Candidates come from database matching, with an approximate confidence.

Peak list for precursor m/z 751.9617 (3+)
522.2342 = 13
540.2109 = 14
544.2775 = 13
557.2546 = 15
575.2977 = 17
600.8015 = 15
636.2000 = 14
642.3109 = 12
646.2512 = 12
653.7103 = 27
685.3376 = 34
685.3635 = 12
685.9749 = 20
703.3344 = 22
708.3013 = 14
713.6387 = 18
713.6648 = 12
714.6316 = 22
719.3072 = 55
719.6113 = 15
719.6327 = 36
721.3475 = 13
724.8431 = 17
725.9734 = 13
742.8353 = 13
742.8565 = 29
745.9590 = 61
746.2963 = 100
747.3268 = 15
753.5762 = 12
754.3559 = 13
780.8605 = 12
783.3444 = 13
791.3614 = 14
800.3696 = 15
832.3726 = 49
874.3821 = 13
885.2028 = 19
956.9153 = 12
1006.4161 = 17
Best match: QDS(ph)DEDDGPQRVEEVDQGR
Confidence in the match: 0.90
Elemental formula: C84H133N28O43P | Calculated monoisotopic mass: 2252.8819 Da | Matched intensity: 52% | Bonds covered: 6 of 18 | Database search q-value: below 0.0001 | From protein: Tight junction protein ZO-3 (TJP3, O95049) | Precursor neutral mass: 2252.863 Da | Residues whose order the peaks leave open: Q1-E5, G8-Q10, R11-V12, E14-R19
Annotated peaks: 746.2963 = precursor-NH3(3+); 745.9590 = precursor-H2O(3+); 719.3072 = precursor-H3PO4(3+); 832.3726 = y7; 685.3376 = y12(2+); 742.8565 = y13(2+); 653.7103 = b11-NH3(2+); 703.3344 = y6; 885.2028 = b7; 800.3696 = y14(2+); 791.3614 = y14-H2O(2+); 544.2775 = y9(2+); 956.9153 = y17-H3PO4(2+)

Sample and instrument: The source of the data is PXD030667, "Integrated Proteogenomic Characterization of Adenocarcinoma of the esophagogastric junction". Sampled organism(s): Homo sapiens. Proteolysis: trypsin. The instrument in this experiment was autoflex.